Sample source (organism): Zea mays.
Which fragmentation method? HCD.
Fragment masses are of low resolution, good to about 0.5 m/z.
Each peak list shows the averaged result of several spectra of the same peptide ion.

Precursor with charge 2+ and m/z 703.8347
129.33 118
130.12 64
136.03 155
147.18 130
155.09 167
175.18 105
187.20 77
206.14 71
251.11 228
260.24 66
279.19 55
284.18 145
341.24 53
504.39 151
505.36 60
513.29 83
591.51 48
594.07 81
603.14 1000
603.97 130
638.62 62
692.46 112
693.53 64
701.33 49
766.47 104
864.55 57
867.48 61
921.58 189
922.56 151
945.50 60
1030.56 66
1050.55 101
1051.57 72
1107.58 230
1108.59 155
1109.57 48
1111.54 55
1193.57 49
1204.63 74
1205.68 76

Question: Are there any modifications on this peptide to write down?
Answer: No, there is none to report.

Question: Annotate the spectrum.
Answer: 603.14 y12^2, 1107.58 y11, 921.58 y9, 1108.59 y11 13C, 504.39 y4, 147.18 y1, 692.46 y6, 175.18 a2, 1050.55 y10, 594.07 y12-18^2, 1204.63 y12, 1051.57 y10 13C, 260.24 y2, 693.53 y6 13C, 638.62 y13^2, 505.36 y4 13C, 864.55 y8, 591.51 y5

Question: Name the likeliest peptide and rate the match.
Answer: MAPGEGGDTSPFLK [very strong, 99%]

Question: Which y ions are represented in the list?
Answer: y1, y2, y4, y5, y6, y8, y9, y10, y11, y12 and y13.

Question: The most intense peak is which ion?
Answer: It is y12^2 at m/z 603.14: the last 12 residues (PGEGGDTSPFLK), charge 2+.

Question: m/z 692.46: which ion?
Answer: Peak at m/z 692.46, assigned y6: the last 6 residues (TSPFLK), charge 1+.